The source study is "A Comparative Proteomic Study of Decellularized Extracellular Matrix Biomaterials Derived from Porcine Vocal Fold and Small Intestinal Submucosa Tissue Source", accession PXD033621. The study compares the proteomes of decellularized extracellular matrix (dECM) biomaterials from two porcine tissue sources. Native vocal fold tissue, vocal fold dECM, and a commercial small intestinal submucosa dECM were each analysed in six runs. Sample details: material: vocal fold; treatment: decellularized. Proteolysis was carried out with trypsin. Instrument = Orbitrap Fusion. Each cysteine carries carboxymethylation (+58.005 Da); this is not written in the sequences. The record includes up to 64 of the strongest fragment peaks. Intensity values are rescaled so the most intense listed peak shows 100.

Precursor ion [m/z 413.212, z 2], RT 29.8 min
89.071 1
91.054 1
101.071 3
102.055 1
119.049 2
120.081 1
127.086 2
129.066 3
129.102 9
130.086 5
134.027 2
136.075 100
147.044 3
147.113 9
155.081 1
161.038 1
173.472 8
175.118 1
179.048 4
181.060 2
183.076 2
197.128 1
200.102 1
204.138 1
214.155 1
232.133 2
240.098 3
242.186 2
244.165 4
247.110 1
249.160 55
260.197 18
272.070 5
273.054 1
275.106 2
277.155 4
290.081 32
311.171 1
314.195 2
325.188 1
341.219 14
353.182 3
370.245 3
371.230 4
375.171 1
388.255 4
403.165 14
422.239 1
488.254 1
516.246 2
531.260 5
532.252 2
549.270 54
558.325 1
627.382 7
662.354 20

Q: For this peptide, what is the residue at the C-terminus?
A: The residue is lysine (K).

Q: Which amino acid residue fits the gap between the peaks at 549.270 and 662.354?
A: Here the gap is 113.084, a match for leucine or isoleucine (L/I) with its residue mass of 113.084.

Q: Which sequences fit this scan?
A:
1. YLCVAAK	95%

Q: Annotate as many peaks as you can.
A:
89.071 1 unknown
91.054 1 unknown
101.071 3 unknown
102.055 1 unknown
119.049 2 unknown
120.081 1 unknown
127.086 2 unknown
129.066 3 unknown
129.102 9 y1-H2O
130.086 5 y1-NH3
134.027 2 unknown
136.075 100 Imm-Y
147.044 3 unknown
147.113 9 y1
155.081 1 unknown
161.038 1 unknown
173.472 8 unknown
175.118 1 unknown
179.048 4 unknown
181.060 2 unknown
183.076 2 unknown
197.128 1 unknown
200.102 1 unknown
204.138 1 unknown
214.155 1 unknown
232.133 2 unknown
240.098 3 unknown
242.186 2 unknown
244.165 4 unknown
247.110 1 internal-LC-CO
249.160 55 a2
260.197 18 unknown
272.070 5 unknown
273.054 1 unknown
275.106 2 internal-LC
277.155 4 b2
290.081 32 unknown
311.171 1 unknown
314.195 2 unknown
325.188 1 unknown
341.219 14 unknown
353.182 3 unknown
370.245 3 y4-H2O
371.230 4 y4-NH3
375.171 1 unknown
388.255 4 y4
403.165 14 internal-CVAA
422.239 1 unknown
488.254 1 unknown
516.246 2 unknown
531.260 5 unknown
532.252 2 unknown
549.270 54 y5
558.325 1 unknown
627.382 7 unknown
662.354 20 y6

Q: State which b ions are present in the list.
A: b2.